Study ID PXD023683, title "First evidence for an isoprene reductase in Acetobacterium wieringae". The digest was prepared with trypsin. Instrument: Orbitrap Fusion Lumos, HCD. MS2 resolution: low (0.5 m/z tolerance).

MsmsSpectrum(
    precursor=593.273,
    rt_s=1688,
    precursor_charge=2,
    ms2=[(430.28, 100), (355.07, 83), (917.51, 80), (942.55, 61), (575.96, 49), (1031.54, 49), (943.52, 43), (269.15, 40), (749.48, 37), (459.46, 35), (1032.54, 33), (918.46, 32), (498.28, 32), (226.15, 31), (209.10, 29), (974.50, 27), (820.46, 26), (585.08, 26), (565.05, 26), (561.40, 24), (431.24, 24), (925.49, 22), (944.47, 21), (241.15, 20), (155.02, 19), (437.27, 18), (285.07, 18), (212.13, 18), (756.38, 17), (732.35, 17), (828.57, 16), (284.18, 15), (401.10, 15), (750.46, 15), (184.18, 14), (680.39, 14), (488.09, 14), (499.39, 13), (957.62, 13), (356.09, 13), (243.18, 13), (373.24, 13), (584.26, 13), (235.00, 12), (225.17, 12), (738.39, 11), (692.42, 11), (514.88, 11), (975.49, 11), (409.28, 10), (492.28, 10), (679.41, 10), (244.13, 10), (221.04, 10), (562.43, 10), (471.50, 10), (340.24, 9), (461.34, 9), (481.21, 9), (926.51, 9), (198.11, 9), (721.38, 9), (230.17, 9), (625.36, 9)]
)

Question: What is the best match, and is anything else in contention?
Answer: GPGGPAGMMPGEK [99%]

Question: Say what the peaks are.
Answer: b2 155.02 | a3 184.18 | b3 212.13 | a4 241.15 | b4 269.15 | a6 409.28 | y4 430.28 | y4 M+1 431.24 | b6 437.27 | y9(2+) 459.46 | y5 561.40 | y5 M+1 562.43 | y12(2+) 565.05 | precursor-H2O(2+) 584.26 | b8 625.36 | y6 692.42 | y7-NH3 732.35 | b9-H2O 738.39 | y7 749.48 | y7 M+1 750.46 | b9 756.38 | y8 820.46 | y9 917.51 | y9 M+1 918.46 | y10 974.50 | y10 M+1 975.49 | y11 1031.54 | y11 M+1 1032.54

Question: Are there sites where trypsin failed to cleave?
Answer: Missed sites: 0.

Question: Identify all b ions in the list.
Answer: b2, b3, b4, b6, b8 and b9.

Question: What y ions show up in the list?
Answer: y4, y5, y6, y7, y8, y9, y10, y11 and y12.